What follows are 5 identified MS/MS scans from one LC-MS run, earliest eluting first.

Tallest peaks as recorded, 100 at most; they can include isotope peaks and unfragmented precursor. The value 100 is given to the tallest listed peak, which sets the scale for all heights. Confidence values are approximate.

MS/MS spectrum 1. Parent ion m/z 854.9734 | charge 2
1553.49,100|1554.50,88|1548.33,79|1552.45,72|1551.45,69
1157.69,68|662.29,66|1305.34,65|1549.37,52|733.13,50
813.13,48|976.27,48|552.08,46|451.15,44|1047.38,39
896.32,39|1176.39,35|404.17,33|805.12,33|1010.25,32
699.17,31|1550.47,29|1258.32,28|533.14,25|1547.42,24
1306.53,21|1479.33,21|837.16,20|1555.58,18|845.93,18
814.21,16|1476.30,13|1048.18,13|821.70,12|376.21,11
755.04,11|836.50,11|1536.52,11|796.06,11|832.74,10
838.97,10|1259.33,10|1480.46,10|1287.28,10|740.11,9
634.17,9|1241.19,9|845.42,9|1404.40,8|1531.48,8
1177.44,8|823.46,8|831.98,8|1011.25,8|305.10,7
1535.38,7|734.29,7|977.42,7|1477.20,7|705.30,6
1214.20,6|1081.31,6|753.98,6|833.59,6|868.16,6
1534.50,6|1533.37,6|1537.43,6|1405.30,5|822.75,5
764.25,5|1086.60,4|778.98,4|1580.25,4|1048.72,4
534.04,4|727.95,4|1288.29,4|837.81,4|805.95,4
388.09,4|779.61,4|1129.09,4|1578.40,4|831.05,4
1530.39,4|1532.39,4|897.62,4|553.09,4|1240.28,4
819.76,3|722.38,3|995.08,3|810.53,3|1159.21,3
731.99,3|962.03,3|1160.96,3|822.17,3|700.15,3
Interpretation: (tmtpro)-VEEAYNFTK(tmtpro) (99%)
Annotated peaks:
* 451.15 = y(1)
* 552.08 = y(2)
* 699.17 = y(3)
* 813.13 = y(4)
* 976.27 = y(5)
* 1047.38 = y(6)
* 1176.39 = y(7)
* 1305.34 = y(8)
* 404.17 = b(1)
* 533.14 = b(2)
* 662.29 = b(3)
* 733.13 = b(4)
* 896.32 = b(5)
* 1010.25 = b(6)
* 1258.32 = b(8)
* 1287.28 = y(8)-H2O
* 1240.28 = b(8)-H2O
* 376.21 = a(1)
* 634.17 = a(3)
* 845.93 = precursor-H2O^2
* 553.09 = y(2) iso1
* 700.15 = y(3) iso1
* 734.29 = b(4) iso1
* 814.21 = y(4) iso1
* 977.42 = y(5) iso1
* 1011.25 = b(6) iso1
* 1048.18 = y(6) iso1
* 1177.44 = y(7) iso1
* 1259.33 = b(8) iso1
* 1288.29 = y(8)-H2O iso1
* 1306.53 = y(8) iso1

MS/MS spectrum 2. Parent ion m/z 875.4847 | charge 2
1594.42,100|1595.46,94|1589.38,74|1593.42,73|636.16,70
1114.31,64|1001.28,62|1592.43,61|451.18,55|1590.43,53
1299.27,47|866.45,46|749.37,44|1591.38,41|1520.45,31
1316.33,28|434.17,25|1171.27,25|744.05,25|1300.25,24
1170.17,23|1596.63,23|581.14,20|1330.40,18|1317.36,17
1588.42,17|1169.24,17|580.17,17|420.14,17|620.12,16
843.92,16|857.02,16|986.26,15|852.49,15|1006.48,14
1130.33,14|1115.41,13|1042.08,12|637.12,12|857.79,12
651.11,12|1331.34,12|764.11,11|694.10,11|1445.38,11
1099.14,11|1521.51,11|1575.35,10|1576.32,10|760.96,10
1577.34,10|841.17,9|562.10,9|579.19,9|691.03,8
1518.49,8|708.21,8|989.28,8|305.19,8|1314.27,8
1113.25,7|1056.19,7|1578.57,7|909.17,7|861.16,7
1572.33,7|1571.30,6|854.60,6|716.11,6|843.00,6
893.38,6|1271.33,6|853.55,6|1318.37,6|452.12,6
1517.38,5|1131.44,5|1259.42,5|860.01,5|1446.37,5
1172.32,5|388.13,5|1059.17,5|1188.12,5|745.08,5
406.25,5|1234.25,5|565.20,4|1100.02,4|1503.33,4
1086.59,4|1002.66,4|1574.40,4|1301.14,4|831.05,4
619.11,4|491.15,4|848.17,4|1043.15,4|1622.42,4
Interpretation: (tmtpro)-EFYQEIGQK(tmtpro) (99%)
Annotated peaks:
* 451.18 = y(1)
* 579.19 = y(2)
* 636.16 = y(3)
* 749.37 = y(4)
* 1006.48 = y(6)
* 1169.24 = y(7)
* 1316.33 = y(8)
* 581.14 = b(2)
* 744.05 = b(3)
* 1001.28 = b(5)
* 1114.31 = b(6)
* 1171.27 = b(7)
* 1299.27 = b(8)
* 562.10 = y(2)-NH3
* 619.11 = y(3)-NH3
* 989.28 = y(6)-NH3
* 716.11 = a(3)
* 434.17 = b(1) or y(1)-NH3
* 866.45 = precursor-H2O^2
* 452.12 = y(1) iso1
* 637.12 = y(3) iso1
* 745.08 = b(3) iso1
* 1115.41 = b(6) iso1
* 1172.32 = b(7) iso1
* 1300.25 = b(8) iso1
* 1317.36 = y(8) iso1

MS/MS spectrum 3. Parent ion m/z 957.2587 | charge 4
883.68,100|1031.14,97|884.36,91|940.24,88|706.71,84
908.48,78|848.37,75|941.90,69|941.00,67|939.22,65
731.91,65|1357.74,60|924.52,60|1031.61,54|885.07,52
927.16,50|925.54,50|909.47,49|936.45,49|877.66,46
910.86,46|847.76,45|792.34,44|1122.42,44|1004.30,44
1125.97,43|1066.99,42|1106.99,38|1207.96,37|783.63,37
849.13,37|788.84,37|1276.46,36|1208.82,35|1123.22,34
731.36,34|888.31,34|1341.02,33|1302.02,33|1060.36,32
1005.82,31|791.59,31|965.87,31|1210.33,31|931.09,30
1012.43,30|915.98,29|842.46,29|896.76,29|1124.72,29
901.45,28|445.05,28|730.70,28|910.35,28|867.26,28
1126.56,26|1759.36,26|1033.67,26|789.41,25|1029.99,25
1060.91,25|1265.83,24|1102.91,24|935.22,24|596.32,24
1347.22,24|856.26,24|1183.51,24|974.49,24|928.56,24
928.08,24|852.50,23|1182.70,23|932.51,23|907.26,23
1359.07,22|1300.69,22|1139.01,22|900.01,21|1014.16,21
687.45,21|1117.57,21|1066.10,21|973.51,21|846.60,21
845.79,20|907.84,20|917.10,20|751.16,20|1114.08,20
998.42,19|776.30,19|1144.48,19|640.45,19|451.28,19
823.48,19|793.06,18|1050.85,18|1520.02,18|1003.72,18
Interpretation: (tmtpro)-DAVHIGEVTADGILAIQNQDGQQM(ox)IHAQTK(tmtpro) (99%)
Annotated peaks:
* 451.28 = y(1)
* 888.31 = y(5)
* 445.05 = y(5)^2
* 1066.10 = y(16)^2
* 1122.42 = y(17)^2
* 1207.96 = y(19)^2
* 1300.69 = y(21)^2
* 848.37 = b(14)^2
* 884.36 = b(15)^2
* 1183.51 = b(20)^2
* 1125.97 = b(19)^2 or b(29)^3

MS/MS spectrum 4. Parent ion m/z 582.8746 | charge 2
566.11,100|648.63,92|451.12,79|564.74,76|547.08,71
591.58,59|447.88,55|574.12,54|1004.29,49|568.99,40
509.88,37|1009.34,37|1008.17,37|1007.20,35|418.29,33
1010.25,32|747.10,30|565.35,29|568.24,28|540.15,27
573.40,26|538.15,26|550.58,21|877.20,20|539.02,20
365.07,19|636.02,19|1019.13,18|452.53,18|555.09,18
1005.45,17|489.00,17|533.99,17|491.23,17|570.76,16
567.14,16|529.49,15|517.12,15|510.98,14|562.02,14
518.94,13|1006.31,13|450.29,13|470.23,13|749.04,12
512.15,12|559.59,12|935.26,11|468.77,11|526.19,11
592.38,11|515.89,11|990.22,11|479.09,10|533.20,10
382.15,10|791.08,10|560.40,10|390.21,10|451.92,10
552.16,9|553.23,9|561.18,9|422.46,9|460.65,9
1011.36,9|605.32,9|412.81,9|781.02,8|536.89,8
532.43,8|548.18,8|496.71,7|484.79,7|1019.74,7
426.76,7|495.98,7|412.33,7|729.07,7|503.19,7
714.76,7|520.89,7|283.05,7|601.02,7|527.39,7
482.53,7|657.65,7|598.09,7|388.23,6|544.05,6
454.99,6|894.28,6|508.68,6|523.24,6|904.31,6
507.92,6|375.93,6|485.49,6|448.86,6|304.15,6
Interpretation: (tmtpro)-IAFLQLR (90%)
Annotated peaks:
* 747.10 = y(6)
* 418.29 = b(1)
* 489.00 = b(2)
* 636.02 = b(3)
* 877.20 = b(5)

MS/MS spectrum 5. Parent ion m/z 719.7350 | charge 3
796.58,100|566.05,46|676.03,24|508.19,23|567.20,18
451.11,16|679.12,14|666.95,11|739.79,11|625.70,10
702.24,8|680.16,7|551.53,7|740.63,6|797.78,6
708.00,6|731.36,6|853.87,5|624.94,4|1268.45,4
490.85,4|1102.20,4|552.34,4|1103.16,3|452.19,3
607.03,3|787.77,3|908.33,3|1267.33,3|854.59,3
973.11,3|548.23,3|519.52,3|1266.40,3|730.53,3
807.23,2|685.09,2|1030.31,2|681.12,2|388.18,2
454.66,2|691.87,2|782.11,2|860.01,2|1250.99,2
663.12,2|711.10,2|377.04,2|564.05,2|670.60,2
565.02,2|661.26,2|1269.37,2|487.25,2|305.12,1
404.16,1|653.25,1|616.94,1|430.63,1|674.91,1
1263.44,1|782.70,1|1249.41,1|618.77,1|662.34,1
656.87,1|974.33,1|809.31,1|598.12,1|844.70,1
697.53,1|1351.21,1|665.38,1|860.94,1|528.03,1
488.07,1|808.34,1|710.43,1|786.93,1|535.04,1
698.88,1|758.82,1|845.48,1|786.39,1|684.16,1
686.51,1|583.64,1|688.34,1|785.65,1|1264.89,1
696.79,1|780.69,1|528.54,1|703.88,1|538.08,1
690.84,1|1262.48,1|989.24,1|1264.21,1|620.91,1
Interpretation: (tmtpro)-ETPVELEFTQIDK(tmtpro) (99%)
Annotated peaks:
* 451.11 = y(1)
* 566.05 = y(2)
* 679.12 = y(3)
* 807.23 = y(4)
* 908.33 = y(5)
* 973.11 = b(6)
* 1102.20 = b(7)
* 551.53 = b(7)^2
* 625.70 = b(8)^2
* 676.03 = b(9)^2
* 739.79 = b(10)^2
* 796.58 = b(11)^2
* 548.23 = y(2)-H2O
* 666.95 = b(9)-H2O^2
* 452.19 = y(1) iso1
* 567.20 = y(2) iso1
* 680.16 = y(3) iso1
* 808.34 = y(4) iso1

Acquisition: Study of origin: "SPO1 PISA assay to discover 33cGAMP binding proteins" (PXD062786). Taxonomy: Bacillus phage SPO1. The study asks which proteins in Bacillus phage SPO1-infected cell lysate bind the bacterial immune signal 3′3′-cGAMP, as part of discovering the anti-CBASS protein Acb4. Lysates were incubated with buffer, 3′3′-cGAMP or 3′3′-cGG, heated across a temperature gradient, and the soluble proteins were compared by TMT-multiplexed proteome integral solubility alteration (PISA) proteomics. Experimental condition: material: phage-infected cell lysate; extract: soluble protein after heat treatment (PISA); multiplexed conditions: buffer control, 3′3′-cGAMP 200 µM, 3′3′-cGG 200 µM; heat gradient 48–58 °C. Proteolytic enzyme: trypsin. Instrument = Orbitrap Eclipse; fragmentation = CID. MS2 resolution: low (0.5 m/z tolerance).